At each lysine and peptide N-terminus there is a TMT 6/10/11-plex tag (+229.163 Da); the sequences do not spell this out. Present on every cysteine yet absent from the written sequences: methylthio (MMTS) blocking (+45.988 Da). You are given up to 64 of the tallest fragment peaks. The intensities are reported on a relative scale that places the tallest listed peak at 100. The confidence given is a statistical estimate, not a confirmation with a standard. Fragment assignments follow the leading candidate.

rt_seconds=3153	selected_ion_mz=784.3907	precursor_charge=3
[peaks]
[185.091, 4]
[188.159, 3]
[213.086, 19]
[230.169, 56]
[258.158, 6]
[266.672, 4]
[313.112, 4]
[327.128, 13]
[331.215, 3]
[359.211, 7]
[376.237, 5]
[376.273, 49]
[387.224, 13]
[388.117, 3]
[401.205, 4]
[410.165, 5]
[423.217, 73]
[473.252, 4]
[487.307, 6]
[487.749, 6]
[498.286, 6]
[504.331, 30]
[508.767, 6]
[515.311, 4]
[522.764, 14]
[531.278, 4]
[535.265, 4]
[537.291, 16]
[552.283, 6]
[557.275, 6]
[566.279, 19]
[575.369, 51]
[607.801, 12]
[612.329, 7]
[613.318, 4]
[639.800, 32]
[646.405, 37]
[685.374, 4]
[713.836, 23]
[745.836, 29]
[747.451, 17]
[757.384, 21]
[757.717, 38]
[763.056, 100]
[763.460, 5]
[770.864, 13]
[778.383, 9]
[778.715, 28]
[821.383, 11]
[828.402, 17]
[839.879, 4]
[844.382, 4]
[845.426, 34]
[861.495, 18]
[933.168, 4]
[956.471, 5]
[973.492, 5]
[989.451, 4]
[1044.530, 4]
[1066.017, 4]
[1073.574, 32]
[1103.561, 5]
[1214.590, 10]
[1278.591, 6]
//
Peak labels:
- internal-PD-CO, 185.091
- internal-PD, 213.086
- whole tag, 230.169
- b(2)++, 258.158
- internal-PDN, 327.128
- a(1), 331.215
- b(1), 359.211
- y(1), 376.273
- b(5)++, 423.217
- y(2)-NH3, 487.307
- b(2)-NH3, 498.286
- y(2), 504.331
- b(2), 515.311
- b(7)++, 522.764
- y(8)++, 537.291
- b(8)-H2O++, 557.275
- b(8)++, 566.279
- y(3), 575.369
- b(3)-NH3, 612.329
- b(9)++, 639.800
- y(4), 646.405
- b(11)++, 745.836
- y(5), 747.451
- prec-CH4SO+++, 763.056
- prec-H2O+++, 778.383
- prec-NH3+++, 778.715
- b(5)-NH3, 828.402
- b(13)-H2O++, 844.382
- b(5), 845.426
- y(6), 861.495
- b(6), 973.492
- b(7), 1044.530
- y(8), 1073.574
- b(9)-CH4SO, 1214.590
- b(9), 1278.591
Assignment: ERNTDQASM[Oxidation]PDNTAAQK, near certain
PTMs: oxidation on M9
Elemental formula: C89[13C]8H161N27[15N]2O36S
Monoisotopic mass: 2350.1589 Da
Share of listed intensity explained: 77%
Bonds covered: 13 of 16
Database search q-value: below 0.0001

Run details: Species listed for the study: Mus musculus and Rattus norvegicus. Proteins digested with trypsin, TMT 10-plex labelled, pooled, high-pH RP fractionated; biotinylated (formerly S-nitrosated) peptides enriched by avidin affinity; nano-LC C18 on Orbitrap, data-dependent CID MS/MS. The digest was prepared with trypsin. Acquired on Q Exactive HF.